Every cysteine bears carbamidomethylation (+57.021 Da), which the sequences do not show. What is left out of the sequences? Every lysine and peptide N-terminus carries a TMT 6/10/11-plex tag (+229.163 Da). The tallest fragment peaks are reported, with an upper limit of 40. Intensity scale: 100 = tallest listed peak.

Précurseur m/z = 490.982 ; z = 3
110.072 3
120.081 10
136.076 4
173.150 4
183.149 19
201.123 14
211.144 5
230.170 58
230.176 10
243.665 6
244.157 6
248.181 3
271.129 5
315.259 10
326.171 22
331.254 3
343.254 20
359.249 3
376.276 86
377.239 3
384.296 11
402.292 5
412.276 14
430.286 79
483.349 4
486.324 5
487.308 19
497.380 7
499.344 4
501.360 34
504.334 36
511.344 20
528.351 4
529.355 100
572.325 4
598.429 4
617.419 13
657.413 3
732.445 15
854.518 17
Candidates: {"ISVPIDLQK": "firm, 99%"}
Formula: C62[13C]8H121N13[15N]2O18
Calculated monoisotopic mass: 1469.9223 Da
Share of listed intensity explained: 85%
Bonds covered: 7 of 8
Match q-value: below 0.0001
Source protein: DNA primase small subunit (PRIM1, P49642)
Species: Homo sapiens
Precursor neutral mass: 1469.924 Da
Order not fixed by the main ion series: P4-I5
Assigned peaks:
mz,ion
529.355,b(3)+
376.276,y(1)+
430.286,b(2)+
230.170,tag ion
504.334,y(2)+
501.360,a(3)+
326.171,internal PID
343.254,b(1)+
511.344,b(3)-H2O+
487.308,y(2)-NH3+
183.149,internal PI-CO
854.518,b(6)+
732.445,y(4)+
412.276,b(2)-H2O+
617.419,y(3)+
315.259,a(1)+
244.157,y(2)-NH3++
486.324,y(2)-H2O+
211.144,internal PI
402.292,a(2)+
359.249,y(1)-NH3+

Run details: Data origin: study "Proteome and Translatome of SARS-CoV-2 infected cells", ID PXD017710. This sample is of Homo sapiens origin. The proteins underwent trypsin digestion. Measured on Q Exactive HF (HCD).